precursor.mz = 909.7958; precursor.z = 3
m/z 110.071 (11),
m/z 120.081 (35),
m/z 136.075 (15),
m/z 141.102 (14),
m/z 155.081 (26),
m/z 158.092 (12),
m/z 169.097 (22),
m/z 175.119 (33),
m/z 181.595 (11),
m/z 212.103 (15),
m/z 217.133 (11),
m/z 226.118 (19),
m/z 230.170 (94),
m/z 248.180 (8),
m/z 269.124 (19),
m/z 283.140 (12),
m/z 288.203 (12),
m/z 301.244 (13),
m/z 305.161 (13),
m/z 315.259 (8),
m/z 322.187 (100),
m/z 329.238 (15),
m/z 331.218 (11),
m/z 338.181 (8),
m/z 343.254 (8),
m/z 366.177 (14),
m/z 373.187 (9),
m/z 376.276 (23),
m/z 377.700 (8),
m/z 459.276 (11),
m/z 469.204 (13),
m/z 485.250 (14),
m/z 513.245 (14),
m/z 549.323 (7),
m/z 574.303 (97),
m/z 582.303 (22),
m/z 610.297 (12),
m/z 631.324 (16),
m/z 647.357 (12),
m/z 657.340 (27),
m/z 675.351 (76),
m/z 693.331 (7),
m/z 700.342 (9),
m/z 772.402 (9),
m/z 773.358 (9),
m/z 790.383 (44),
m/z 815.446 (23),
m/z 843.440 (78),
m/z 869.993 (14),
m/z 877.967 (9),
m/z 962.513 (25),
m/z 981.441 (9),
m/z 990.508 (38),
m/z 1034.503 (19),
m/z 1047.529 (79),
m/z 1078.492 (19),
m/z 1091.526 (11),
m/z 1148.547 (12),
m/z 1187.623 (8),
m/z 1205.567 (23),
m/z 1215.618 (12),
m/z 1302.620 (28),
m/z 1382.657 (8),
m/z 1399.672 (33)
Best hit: [TMT6plex]-TQDTPAFGPALPPGGGPFPANADFR
Est. probability: 99%
Modifications: a TMT 6/10/11-plex tag on the N-terminus
Precursor error: +0.0 ppm
Backbone bonds with an ion: 19 of 24
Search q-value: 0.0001
Residues the ladder does not order: P9-A10, P17-F18, A20-D23
Interpreted peaks:
175.119 y1
322.187 y2
693.331 y6
790.383 y7
1034.503 y9
1091.526 y10
1148.547 y11
1205.567 y12
1302.620 y13
1399.672 y14
700.342 y14²⁺
331.218 b1
459.276 b2
574.303 b3
675.351 b4
772.402 b5
843.440 b6
990.508 b7
1047.529 b8
1215.618 b10
158.092 y1-NH3
305.161 y2-NH3
773.358 y7-NH3
1382.657 y14-NH3
657.340 b4-H2O
647.357 a4
815.446 a6
962.513 a7
1187.623 a10
141.102 internal-PA-CO
155.081 internal-GP
169.097 internal-PA
212.103 internal-PGG
226.118 internal-GPA
269.124 internal-PGGG
283.140 internal-PAN
366.177 internal-PPGGG
373.187 internal-PAFG
469.204 internal-PANAD
513.245 internal-PGGGPF
120.081 immonium F
230.170 intact tag

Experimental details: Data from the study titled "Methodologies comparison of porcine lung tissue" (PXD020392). The sample is from Sus scrofa domesticus. Sample details: material: lung tissue; tmt mix: control and hydrogen sulfide inhalation lung samples; fraction: fraction 4. Peptides were produced with trypsin as the protease. The instrument was Orbitrap Fusion Lumos, and the fragmentation method was HCD.